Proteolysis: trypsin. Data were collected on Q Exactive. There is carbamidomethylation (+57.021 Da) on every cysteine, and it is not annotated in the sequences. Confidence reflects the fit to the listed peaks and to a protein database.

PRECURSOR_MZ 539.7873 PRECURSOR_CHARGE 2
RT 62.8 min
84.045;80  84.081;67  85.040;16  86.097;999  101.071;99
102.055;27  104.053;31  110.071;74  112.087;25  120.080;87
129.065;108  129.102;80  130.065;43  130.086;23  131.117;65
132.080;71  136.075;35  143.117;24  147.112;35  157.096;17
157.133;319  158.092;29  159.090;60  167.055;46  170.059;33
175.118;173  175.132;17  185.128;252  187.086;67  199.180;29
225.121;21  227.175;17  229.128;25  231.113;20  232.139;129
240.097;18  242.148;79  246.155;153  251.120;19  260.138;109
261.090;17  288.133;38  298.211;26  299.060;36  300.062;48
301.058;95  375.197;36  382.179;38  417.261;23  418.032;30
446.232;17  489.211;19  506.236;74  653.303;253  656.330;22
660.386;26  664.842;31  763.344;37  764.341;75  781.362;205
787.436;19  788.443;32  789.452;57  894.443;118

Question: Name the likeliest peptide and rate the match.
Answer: ALIQFMEAR (high, 99%)

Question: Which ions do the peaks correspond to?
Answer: L/I immonium (86.097) | a2 (157.133) | y5 (653.303) | b2 (185.128) | y6 (781.362) | y1 (175.118) | y2 (246.155) | y7 (894.443) | Q immonium (101.071) | F immonium (120.080) | E-H2O immonium (84.045) | internal IQ (242.148) | y6-NH3 (764.341) | y4 (506.236) | y6-H2O++ (382.179) | y6-H2O (763.344) | y3 (375.197) | M immonium (104.053) | y1-NH3 (158.092) | internal LI-CO (199.180) | E immonium (102.055) | b3 (298.211) | y2-NH3 (229.128) | R-NH3 immonium (112.087) | y4-NH3 (489.211) | internal LI (227.175) | internal ME (261.090)